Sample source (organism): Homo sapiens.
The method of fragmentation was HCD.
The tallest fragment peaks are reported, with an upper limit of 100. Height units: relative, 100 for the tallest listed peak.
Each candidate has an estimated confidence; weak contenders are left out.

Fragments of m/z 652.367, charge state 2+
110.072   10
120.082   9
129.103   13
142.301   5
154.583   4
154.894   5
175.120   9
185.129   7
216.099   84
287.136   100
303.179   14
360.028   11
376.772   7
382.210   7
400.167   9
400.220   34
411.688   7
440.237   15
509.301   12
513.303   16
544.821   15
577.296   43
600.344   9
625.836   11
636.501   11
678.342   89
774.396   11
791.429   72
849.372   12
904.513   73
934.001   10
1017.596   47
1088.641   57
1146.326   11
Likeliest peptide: SQALLLTHHQR 99%
Monoisotopic mass: 1302.7157 Da; Bonds covered: 9 of 10; Protein: Zinc finger and SCAN domain-containing protein 26 (ZSCAN26, Q16670); Protein positions: 376-386; Taxon: Homo sapiens; Observed mass: 1302.719 Da
Matched peaks: y1 +R = 175.120 | y2 +Q = 303.179 | y3 +H = 440.237 | y4 +H = 577.296 | y5 +T = 678.342 | y6 +L = 791.429 | y7 +L = 904.513 | y8 +L = 1017.596 | y8²⁺ = 509.301 | y9 +A = 1088.641 | y9²⁺ = 544.821 | b2 +SQ = 216.099 | b3 +A = 287.136 | b4 +L = 400.220 | b5 +L = 513.303 | y6-NH3 = 774.396 | y10-NH3²⁺ = 600.344 | b4-H2O = 382.210 | int. AL = 185.129 | imm H = 110.072